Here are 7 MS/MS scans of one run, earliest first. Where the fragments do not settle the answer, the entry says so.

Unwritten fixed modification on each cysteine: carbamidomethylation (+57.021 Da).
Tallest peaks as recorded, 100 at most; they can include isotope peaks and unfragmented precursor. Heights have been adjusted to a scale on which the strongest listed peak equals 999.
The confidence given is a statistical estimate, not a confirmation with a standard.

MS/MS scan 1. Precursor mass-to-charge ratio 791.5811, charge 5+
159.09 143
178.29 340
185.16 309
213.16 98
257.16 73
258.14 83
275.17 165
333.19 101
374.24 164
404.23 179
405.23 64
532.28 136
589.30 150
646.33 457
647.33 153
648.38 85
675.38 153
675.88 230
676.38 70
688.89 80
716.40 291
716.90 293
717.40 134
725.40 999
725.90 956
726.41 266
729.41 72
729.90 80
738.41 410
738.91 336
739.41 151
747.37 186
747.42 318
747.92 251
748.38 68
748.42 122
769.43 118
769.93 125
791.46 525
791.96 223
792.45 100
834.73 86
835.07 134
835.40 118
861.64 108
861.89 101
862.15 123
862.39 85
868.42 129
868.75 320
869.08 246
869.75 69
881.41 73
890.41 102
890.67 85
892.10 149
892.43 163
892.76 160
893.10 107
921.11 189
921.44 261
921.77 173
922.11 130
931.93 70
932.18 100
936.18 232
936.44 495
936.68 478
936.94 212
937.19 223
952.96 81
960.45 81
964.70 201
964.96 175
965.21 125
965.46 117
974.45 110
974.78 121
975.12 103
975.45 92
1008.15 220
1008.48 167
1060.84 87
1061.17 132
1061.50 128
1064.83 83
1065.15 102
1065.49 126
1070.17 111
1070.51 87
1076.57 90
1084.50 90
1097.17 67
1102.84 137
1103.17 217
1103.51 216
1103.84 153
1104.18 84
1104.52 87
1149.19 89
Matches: {"VLGQLHGGPSSCSATGTNRSDQYGRVFTSWTGGGAAASR": "probable"}
Formula: C165H257N55O57S
Theoretical neutral mass: 3952.8623 Da
Explained intensity: 33%
Fragment annotation:
immonium W	159.09
a2	185.16
b2	213.16
y3	333.19
y4	404.23
y4 13C	405.23
y6	532.28
y7	589.30
y8	646.33
y8 13C	647.33
b6	648.38
y9	747.37
y9 13C	748.38
y24^3+	834.73
y24^3+ 13C	835.07
y24^3+ 13C2	835.40
y25^3+	868.42
y25^3+ 13C	868.75
y25^3+ 13C2	869.08
y26^3+	892.10
y26^3+ 13C	892.43
y26^3+ 13C2	892.76
y26^3+ 13C3	893.10
y27^3+	921.11
y27^3+ 13C	921.44
y27^3+ 13C2	921.77
y27^3+ 13C3	922.11
y28^3+	974.45
y28^3+ 13C	974.78
y28^3+ 13C2	975.12
y28^3+ 13C3	975.45
y31^3+	1064.83
y31^3+ 13C	1065.15
y31^3+ 13C2	1065.49
y33^3+	1102.84
y33^3+ 13C	1103.17
y33^3+ 13C2	1103.51
y33^3+ 13C3	1103.84

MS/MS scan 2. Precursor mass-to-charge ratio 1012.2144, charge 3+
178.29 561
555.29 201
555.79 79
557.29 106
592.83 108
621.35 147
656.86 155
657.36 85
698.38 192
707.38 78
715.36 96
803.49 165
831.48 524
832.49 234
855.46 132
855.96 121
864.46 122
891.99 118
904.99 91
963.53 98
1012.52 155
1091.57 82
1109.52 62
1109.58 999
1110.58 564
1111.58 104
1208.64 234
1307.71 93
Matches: {"LVHRDPLPGAQQTVNTVVPPSLSAHCLK": "probable"}
Formula: C133H220N40O39S
Theoretical neutral mass: 3033.6182 Da
Explained intensity: 84%
Fragment annotation:
y10^2+	555.29
y10^2+ 13C	555.79
y4	557.29
b11^2+	592.83
b5	621.35
b12^2+	656.86
b12^2+ 13C	657.36
b13-18^2+	698.38
b13^2+	707.38
y6	715.36
a7	803.49
b7	831.48
b7 13C	832.49
b16-18^2+	855.46
b16-18^2+ 13C	855.96
b16^2+	864.46
b17-18^2+	904.99
b18^2+	963.53
y10-18	1091.57
y10	1109.58
y10 13C	1110.58
y10 13C2	1111.58
y11	1208.64
y12	1307.71

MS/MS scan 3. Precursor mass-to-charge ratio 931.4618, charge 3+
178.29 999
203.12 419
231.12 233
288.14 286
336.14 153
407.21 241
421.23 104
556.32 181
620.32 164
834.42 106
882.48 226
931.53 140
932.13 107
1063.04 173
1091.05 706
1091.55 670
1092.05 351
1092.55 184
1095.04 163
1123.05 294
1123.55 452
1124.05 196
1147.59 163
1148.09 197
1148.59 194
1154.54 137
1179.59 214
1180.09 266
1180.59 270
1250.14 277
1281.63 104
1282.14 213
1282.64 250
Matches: {"VMGFIGGTSDRPAPISDKEVDAIM(ox)NR": "uncertain"}
Fragment annotation:
a2	203.12
b2	231.12
b3	288.14
internal-MGF	336.14
y5-64	556.32
y5	620.32
y7	834.42
y21-64^2+	1091.05
y21-64^2+ 13C	1091.55
y21-64^2+ 13C2	1092.05
y21-64^2+ 13C3	1092.55
y21^2+	1123.05
y21^2+ 13C	1123.55
y21^2+ 13C2	1124.05
y22-64^2+	1147.59
y22-64^2+ 13C	1148.09
y22-64^2+ 13C2	1148.59
y22^2+	1179.59
y22^2+ 13C	1180.09
y22^2+ 13C2	1180.59
y24^2+	1281.63
y24^2+ 13C	1282.14
y24^2+ 13C2	1282.64

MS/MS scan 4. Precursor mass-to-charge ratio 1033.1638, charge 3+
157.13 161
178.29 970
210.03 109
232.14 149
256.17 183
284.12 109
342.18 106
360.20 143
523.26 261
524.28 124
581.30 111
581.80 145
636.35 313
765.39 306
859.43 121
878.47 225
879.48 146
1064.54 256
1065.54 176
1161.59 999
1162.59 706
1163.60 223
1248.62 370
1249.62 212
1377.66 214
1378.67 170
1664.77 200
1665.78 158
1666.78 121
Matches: {"AIAAGASAVM(ox)VGSM(ox)LAGTEESPGEIELYQGR": "probable"}
Formula: C130H213N35O48S2
Theoretical neutral mass: 3096.4744 Da
Explained intensity: 84%
Fragment annotation:
a2	157.13
y2	232.14
b3	256.17
internal-PGE	284.12
y3	360.20
y4	523.26
b7-18	524.28
y10^2+	581.30
y10^2+ 13C	581.80
y5	636.35
y6	765.39
b10	859.43
y7	878.47
y7 13C	879.48
y9	1064.54
y9 13C	1065.54
y10	1161.59
y10 13C	1162.59
y10 13C2	1163.60
y11	1248.62
y11 13C	1249.62
y12	1377.66
y12 13C	1378.67
y15	1664.77
y15 13C	1665.78
y15 13C2	1666.78

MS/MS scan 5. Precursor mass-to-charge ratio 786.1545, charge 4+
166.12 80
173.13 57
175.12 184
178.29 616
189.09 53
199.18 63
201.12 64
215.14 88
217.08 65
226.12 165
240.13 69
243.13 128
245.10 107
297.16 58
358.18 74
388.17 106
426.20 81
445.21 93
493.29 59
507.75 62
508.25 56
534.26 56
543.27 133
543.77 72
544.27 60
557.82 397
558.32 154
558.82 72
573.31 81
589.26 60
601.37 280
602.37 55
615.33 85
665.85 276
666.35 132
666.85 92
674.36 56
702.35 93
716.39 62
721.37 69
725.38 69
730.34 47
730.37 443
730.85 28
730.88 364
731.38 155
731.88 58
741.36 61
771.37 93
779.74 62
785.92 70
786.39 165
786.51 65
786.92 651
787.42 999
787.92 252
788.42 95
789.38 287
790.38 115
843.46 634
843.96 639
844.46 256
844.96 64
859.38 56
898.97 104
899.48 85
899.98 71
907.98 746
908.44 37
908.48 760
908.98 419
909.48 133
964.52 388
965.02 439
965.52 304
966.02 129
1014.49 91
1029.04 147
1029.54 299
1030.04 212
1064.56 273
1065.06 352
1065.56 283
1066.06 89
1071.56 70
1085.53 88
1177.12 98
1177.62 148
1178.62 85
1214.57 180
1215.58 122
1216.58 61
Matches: {"SEKPM(ox)LSPQAELELLETDERLDALLER": "secure"}
Formula: C134H225N35O49S
Theoretical neutral mass: 3140.5911 Da
Explained intensity: 77%
Fragment annotation:
internal-LS-28	173.13
y1	175.12
a2	189.09
internal-LS	201.12
internal-EL-28	215.14
b2	217.08
internal-PQ	226.12
internal-EL	243.13
internal-PM(ox)	245.10
internal-PQA	297.16
internal-PM(ox)L	358.18
internal-PQAE	426.20
internal-PM(ox)LS	445.21
y8^2+	493.29
b9^2+	507.75
b9^2+ 13C	508.25
b10-18^2+	534.26
b10^2+	543.27
b10^2+ 13C	543.77
b10^2+ 13C2	544.27
y9^2+	557.82
y9^2+ 13C	558.32
y9^2+ 13C2	558.82
b5	589.26
y5	601.37
y5 13C	602.37
y10^2+	615.33
y11^2+	665.85
y11^2+ 13C	666.35
y11^2+ 13C2	666.85
a6	674.36
b6	702.35
y6	716.39
y12-18^2+	721.37
b7-64	725.38
y12^2+	730.37
y12^2+ 13C	730.88
y12^2+ 13C2	731.38
y12^2+ 13C3	731.88
b7-18	771.37
b7	789.38
b7 13C	790.38
y14^2+	843.46
y14^2+ 13C	843.96
y14^2+ 13C2	844.46
y14^2+ 13C3	844.96
y15-18^2+	898.97
y15-18^2+ 13C	899.48
y15-18^2+ 13C2	899.98
y15^2+	907.98
y15^2+ 13C	908.48
y15^2+ 13C2	908.98
y15^2+ 13C3	909.48
y16^2+	964.52
y16^2+ 13C	965.02
y16^2+ 13C2	965.52
y16^2+ 13C3	966.02
b9	1014.49
y17^2+	1029.04
y17^2+ 13C	1029.54
y17^2+ 13C2	1030.04
y18^2+	1064.56
y18^2+ 13C	1065.06
y18^2+ 13C2	1065.56
y18^2+ 13C3	1066.06
b10	1085.53
y20^2+	1177.12
y20^2+ 13C	1177.62
b11	1214.57
b11 13C	1215.58
b11 13C2	1216.58

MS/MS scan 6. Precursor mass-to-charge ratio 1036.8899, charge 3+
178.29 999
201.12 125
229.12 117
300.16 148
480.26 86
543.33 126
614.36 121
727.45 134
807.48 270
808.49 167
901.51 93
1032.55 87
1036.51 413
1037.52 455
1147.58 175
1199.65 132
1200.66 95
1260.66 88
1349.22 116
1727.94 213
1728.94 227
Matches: {"EVALGENGIIEGAKPGTVLIDMSSIAPLASR": "probable"}
Formula: C135H230N36O45S
Theoretical neutral mass: 3107.6537 Da
Explained intensity: 38%
Fragment annotation:
a2	201.12
b2	229.12
b3	300.16
y5	543.33
y6	614.36
y7	727.45
y9	901.51
y10	1032.55
y11	1147.58
y12	1260.66
y17	1727.94
y17 13C	1728.94

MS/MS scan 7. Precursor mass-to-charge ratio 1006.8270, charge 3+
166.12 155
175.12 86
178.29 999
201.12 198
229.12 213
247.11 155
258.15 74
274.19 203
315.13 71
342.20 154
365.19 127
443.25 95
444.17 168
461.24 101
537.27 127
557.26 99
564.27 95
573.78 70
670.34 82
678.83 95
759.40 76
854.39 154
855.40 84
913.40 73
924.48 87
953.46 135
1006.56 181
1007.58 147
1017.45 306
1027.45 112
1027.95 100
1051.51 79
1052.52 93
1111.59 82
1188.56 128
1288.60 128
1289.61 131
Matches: {"DLLTQCEATIASAVSAVTAVYSTETAM(ox)AK": "probable"}
Formula: C127H212N32O48S2
Theoretical neutral mass: 3017.4573 Da
Explained intensity: 37%
Fragment annotation:
a2	201.12
b2	229.12
internal-SAV	258.15
b3	342.20
y3	365.19
b4	443.25
y5	537.27
y8	854.39
y8 13C	855.40
y9-64	953.46
y9	1017.45
y10-64	1052.52
y12	1288.60
y12 13C	1289.61

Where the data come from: Taxonomy: Escherichia coli. The study develops and validates false-discovery-rate estimation for protein-protein interactions identified by crosslinking mass spectrometry in E. coli. In this dataset, complexes affinity-purified from E. coli K12 strains with endogenously SPA-tagged RpoB, NusG or YacL were crosslinked with the photoactivatable crosslinker sulfo-SDA. Crosslinked peptides were separated by size exclusion and acquired per fraction in duplicate injections to map the binding site of YacL on RNA polymerase. Anti-FLAG pulldown with TEV elution; sulfo-SDA crosslinking (50-1000 µM) with UV stimulation at 365 nm; LysC/trypsin digestion; Superdex peptide SEC fractionation; nanoLC on 50 cm EASY-Spray C18; Orbitrap Fusion Lumos DDA with HCD; xiSEARCH. Recorded for this sample: run type: fraction series; strain: K12; material: affinity pull-down eluate from cell lysate; genotype: SPA-tagged yacL; treatment: anti-FLAG pull-down, bait YacL; extract: sulfo-SDA crosslinked tryptic peptides, peptide size exclusion fraction; fraction: SEC fraction 06. Digestion of the proteins employed trypsin. The mass spectrometer was Orbitrap Fusion Lumos.